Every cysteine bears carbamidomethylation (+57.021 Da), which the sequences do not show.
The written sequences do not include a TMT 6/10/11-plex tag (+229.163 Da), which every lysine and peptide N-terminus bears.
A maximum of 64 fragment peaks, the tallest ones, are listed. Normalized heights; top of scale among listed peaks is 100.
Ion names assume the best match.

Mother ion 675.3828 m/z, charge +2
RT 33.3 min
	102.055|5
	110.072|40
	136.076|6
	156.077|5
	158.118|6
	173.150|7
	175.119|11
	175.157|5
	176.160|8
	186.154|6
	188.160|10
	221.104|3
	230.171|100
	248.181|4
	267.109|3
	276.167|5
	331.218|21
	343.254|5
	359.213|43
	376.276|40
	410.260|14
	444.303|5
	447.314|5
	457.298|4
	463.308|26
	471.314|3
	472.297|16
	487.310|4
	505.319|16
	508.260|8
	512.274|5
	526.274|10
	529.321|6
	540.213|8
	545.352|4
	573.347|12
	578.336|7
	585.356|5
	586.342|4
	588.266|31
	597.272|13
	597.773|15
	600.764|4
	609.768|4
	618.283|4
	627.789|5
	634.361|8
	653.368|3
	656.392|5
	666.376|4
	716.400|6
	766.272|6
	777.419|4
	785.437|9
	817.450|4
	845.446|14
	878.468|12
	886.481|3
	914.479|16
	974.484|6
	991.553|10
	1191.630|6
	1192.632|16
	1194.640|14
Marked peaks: y1 = 376.276, y2 = 505.319, y3 = 634.361, y4 = 777.419, y5 = 878.468, y6 = 991.553, b1 = 359.213, b2 = 472.297, b3 = 573.347, b4 = 716.400, b5 = 845.446, b6 = 974.484, y2-H2O = 487.310, a1 = 331.218, a2 = 444.303, a3 = 545.352, a5 = 817.450, p-H2O²⁺ = 666.376, imm(E) = 102.055, intact tag = 230.171
Proposed peptide: ELTE[Methyl]EEK (prob. 0.90)
Modified residues: methylation on E4
Chemical formula: C53[13C]8H102N10[15N]2O21
Calculated monoisotopic mass: 1348.7492 Da
Matched intensity: 47%
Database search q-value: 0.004
Order taken from the database: none

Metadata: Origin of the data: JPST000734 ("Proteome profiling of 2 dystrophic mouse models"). In terms of species, the sample is from Mus musculus. Conditions of this sample: strain: C57BL/6 background; material: tibialis anterior muscle; health: mixed: healthy and Duchenne muscular dystrophy models; time: 16 weeks of age; multiplexed genotypes: wild type, mdx, mdx52 (3 mice each); fraction: IEF fraction 34. Cleavage enzyme: trypsin. The measurements used Q Exactive as the mass spectrometer and HCD for fragmentation.